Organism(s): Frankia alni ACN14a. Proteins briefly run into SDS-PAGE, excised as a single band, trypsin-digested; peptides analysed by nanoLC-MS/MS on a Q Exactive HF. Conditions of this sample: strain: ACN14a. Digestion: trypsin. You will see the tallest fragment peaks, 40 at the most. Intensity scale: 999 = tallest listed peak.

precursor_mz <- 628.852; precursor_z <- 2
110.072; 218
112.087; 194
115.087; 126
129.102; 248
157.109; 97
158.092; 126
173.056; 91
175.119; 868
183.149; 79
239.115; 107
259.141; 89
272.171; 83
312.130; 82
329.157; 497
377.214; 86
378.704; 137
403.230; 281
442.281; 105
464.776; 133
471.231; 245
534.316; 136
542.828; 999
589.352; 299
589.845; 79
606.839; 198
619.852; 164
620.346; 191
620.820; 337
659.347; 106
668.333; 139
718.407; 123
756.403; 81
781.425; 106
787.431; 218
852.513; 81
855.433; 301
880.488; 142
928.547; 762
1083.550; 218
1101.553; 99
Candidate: GDRPLEIVTTR (99%)
Molecular formula: C53H93N17O18
Intensity explained: 56%
Backbone bonds with an ion: 7 of 10
Species: Frankia alni
Assignments:
| m/z | ion |
|---|---|
| 542.83 | y(9)++ |
| 175.12 | y(1) |
| 928.55 | y(8) |
| 329.16 | b(3) |
| 112.09 | imm R-NH3 |
| 619.85 | prec-H2O++ |
| 880.49 | b(8) |
| 668.33 | b(6) |
| 534.32 | y(9)-NH3++ |
| 464.78 | y(8)++ |
| 158.09 | y(1)-NH3 |
| 718.41 | y(6) |
| 781.43 | b(7) |
| 157.11 | y(1)-H2O |
| 173.06 | b(2) |
| 259.14 | y(2)-NH3 |
| 377.21 | y(3) |
| 312.13 | b(3)-NH3 |